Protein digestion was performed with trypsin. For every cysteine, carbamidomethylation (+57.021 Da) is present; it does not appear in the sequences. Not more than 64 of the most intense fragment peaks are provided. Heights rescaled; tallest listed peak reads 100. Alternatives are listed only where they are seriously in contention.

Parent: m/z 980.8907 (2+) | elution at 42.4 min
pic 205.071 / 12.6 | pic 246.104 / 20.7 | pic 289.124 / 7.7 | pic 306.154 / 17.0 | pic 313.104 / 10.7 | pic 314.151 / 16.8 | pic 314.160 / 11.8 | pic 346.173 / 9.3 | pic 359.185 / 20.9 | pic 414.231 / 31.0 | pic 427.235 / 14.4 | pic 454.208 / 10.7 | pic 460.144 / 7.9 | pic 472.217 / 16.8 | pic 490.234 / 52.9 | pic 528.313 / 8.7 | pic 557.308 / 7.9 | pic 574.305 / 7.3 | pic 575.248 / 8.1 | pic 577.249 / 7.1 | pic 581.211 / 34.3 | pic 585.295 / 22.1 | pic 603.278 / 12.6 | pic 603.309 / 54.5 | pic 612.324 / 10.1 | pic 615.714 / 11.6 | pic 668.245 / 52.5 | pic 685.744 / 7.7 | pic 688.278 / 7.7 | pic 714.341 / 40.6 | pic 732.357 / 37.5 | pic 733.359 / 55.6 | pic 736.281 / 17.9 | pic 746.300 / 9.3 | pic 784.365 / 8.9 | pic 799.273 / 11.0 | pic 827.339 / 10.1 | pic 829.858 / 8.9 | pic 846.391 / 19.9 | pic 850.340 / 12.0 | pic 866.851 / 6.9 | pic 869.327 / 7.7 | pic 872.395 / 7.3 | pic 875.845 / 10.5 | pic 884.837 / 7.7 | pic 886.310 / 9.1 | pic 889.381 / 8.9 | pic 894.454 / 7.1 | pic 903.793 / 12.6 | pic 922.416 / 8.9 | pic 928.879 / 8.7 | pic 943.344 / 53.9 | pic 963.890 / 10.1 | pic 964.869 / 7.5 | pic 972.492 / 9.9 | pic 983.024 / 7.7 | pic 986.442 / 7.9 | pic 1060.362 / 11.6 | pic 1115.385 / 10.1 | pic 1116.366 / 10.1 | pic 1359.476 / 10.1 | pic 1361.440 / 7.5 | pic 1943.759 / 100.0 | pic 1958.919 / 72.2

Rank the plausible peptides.
SASLMLENGDGSMSCDMR - almost certain

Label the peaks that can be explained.
306.154 y2, 581.211 y4, 668.245 y5, 799.273 y6, 886.310 y7, 943.344 y8, 1115.385 y10, 736.281 y13++, 246.104 b3, 359.185 b4, 490.234 b5, 603.309 b6, 732.357 b7, 846.391 b8, 928.879 y17-NH3++, 472.217 b5-H2O, 585.295 b6-H2O, 714.341 b7-H2O

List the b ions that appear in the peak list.
b3, b4, b5, b6, b7 and b8.

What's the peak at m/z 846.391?
The peak at m/z 846.391 is the ion b8, which here means the first 8 residues (SASLMLEN), charge 1+.